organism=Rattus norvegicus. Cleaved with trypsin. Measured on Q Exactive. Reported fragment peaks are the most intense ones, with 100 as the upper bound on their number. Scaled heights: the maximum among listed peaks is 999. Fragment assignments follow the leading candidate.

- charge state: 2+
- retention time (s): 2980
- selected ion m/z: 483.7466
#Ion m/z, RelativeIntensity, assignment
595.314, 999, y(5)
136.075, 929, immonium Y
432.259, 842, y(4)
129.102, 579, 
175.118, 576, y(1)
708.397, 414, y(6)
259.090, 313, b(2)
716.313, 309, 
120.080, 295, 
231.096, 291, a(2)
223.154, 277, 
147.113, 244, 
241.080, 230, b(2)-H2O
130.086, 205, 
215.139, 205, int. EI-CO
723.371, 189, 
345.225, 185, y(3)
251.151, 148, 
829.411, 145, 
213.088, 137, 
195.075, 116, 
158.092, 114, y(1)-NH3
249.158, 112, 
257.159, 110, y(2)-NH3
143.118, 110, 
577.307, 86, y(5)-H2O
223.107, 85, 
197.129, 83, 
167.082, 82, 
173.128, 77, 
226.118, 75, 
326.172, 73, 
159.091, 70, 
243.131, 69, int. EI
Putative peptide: EEIYSAVR (near certain, 99%)
Modified residues: none | Elemental formula: C42H67N11O15 | Calculated mass: 965.4818 Da | Precursor mass error: -3.3 ppm | Neutral mass: 965.479 Da | Residues the ladder does not order: A6-V7